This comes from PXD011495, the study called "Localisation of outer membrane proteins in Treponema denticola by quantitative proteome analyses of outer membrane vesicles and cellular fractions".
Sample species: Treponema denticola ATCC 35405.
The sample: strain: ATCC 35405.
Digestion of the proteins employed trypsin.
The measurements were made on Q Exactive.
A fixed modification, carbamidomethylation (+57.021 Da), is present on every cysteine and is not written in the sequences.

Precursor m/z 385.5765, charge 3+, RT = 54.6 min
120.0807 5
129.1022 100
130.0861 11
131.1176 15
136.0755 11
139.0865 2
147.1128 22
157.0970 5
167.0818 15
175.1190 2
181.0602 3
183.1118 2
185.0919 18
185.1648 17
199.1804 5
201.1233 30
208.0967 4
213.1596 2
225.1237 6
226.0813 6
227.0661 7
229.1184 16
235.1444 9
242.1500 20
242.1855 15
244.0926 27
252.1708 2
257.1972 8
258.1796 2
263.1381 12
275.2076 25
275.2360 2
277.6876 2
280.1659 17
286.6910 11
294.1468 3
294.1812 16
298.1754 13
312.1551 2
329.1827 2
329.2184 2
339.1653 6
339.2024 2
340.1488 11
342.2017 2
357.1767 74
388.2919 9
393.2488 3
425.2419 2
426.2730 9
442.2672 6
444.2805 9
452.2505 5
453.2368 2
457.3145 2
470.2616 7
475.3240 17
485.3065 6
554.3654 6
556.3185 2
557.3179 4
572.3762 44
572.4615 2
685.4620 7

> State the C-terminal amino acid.
K, that is, lysine.

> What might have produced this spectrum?
IQDLLPSLKK (very high, 98%)

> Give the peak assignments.
- y1-H2O+, 129.1022
- y1-NH3+, 130.0861
- y1+, 147.1128
- internal-PS-CO, 157.0970
- internal-PS-H2O, 167.0818
- internal-SL-H2O, 183.1118
- internal-PS, 185.0919
- internal-SL, 201.1233
- b2-NH3+, 225.1237
- internal-DL, 229.1184
- b2+, 242.1500
- internal-LK, 242.1855
- internal-QD, 244.0926
- y2-H2O+, 257.1972
- y2-NH3+, 258.1796
- y2+, 275.2076
- y5-H2O++, 277.6876
- internal-LPS-H2O, 280.1659
- y5++, 286.6910
- internal-LPS, 298.1754
- a3+, 329.1827
- internal-SLK, 329.2184
- b3-H2O+, 339.1653
- b3-NH3+, 340.1488
- internal-DLL, 342.2017
- b3+, 357.1767
- y3+, 388.2919
- internal-PSLK, 426.2730
- a4+, 442.2672
- b4-H2O+, 452.2505
- b4-NH3+, 453.2368
- y4-H2O+, 457.3145
- b4+, 470.2616
- y4+, 475.3240
- y5-H2O+, 554.3654
- y5+, 572.3762
- y6+, 685.4620

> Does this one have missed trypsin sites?
1: after K9.

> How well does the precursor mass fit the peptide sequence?
The error is +0.5 ppm relative to the theoretical m/z of 385.5763.

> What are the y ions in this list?
y1, y2, y3, y4, y5 and y6.